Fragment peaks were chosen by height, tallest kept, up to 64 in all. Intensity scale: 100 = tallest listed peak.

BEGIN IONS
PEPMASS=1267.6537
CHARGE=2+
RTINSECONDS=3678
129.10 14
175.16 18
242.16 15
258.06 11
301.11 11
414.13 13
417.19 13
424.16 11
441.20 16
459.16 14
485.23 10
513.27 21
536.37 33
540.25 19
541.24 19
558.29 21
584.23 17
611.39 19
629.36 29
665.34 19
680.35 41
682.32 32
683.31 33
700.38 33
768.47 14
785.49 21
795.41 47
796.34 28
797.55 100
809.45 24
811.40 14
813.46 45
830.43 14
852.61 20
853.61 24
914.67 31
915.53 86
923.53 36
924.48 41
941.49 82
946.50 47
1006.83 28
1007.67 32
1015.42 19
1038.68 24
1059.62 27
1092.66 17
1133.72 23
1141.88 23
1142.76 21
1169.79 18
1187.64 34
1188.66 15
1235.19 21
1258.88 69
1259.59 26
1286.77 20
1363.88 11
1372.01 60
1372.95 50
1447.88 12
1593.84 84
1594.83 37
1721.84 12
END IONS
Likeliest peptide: GTGNEVAALQPPLVQLHEGSPYTR
Estimated confidence: 0.99
PTMs: none
Elemental formula: C111H176N32O36
Calculated mass: 2533.2925 Da
Share of listed intensity explained: 60%
Bond coverage: 14 of 23
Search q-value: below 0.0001
Protein match: Collagen alpha-1(XVIII) chain (Col18a1, P39061)
Residues: 1515-1538
Protein's organism: Mus musculus
Fragment annotation: 175.16 [y1] | 441.20 [b5-H2O] | 459.16 [b5] | 536.37 [y4] | 540.25 [b6-H2O] | 558.29 [b6] | 611.39 [b7-H2O] | 629.36 [b7] | 680.35 [y6] | 682.32 [b8-H2O] | 683.31 [b8-NH3] | 700.38 [b8] | 785.49 [a9] | 795.41 [b9-H2O] | 797.55 [y14++] | 809.45 [y7] | 813.46 [b9] | 852.61 [y15-H2O++] | 923.53 [b10-H2O] | 924.48 [b10-NH3] | 941.49 [b10] | 946.50 [y8] | 1038.68 [b11 or y19++] | 1059.62 [y9] | 1187.64 [y10] | 1188.66 [y10 13C] | 1258.88 [parent-H2O++] | 1286.77 [y11] | 1447.88 [a15] | 1593.84 [y14] | 1594.83 [y14 13C] | 1721.84 [y15]

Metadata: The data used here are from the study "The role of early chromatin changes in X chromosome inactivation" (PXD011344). Sample origin: Mus musculus. Conditions of this sample: strain: TX1072 female embryonic stem cell line or derived clone; material: embryonic stem cell nuclear extract; extract: anti-FLAG immunoprecipitation, on-bead digest. Digestion of the proteins employed trypsin. The spectra come from Orbitrap Fusion, and fragmentation was by HCD. Fragments were measured at unit resolution, so match them within 0.5 m/z.